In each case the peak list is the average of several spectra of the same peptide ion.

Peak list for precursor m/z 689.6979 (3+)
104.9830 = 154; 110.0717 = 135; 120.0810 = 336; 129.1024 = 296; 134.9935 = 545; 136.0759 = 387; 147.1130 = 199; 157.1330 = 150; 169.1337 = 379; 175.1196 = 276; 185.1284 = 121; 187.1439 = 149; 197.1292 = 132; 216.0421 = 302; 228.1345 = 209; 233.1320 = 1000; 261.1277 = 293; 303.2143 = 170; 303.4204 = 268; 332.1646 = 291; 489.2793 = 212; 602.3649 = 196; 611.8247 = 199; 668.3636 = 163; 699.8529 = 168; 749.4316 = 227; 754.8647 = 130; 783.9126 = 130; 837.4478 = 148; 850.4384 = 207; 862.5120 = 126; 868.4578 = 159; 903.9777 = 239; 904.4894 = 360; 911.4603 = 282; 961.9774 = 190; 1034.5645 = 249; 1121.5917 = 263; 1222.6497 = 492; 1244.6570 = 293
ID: M[+15.9949]IAGLETITSGDLFIGEKR 99%
Mods: oxidation on M1
Elemental formula: C90H151N23O30S
Bonds covered: 12 of 18
Protein's organism: Escherichia coli
Ion assignments: {"120.0810": "imm. F", "157.1330": "int IA-CO", "175.1196": "y1", "185.1284": "int IA", "197.1292": "b2-CH4SO", "233.1320": "a2", "261.1277": "b2", "303.2143": "y2", "332.1646": "b3", "489.2793": "y4", "602.3649": "y5", "611.8247": "y11 2+", "668.3636": "y12 2+", "749.4316": "y6", "862.5120": "y7", "868.4578": "y16 2+", "903.9777": "y17 2+", "904.4894": "y17 2+ isotope", "1034.5645": "y9", "1121.5917": "y10", "1222.6497": "y11"}

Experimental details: The sample is from Escherichia coli. Note that fragmentation was by HCD.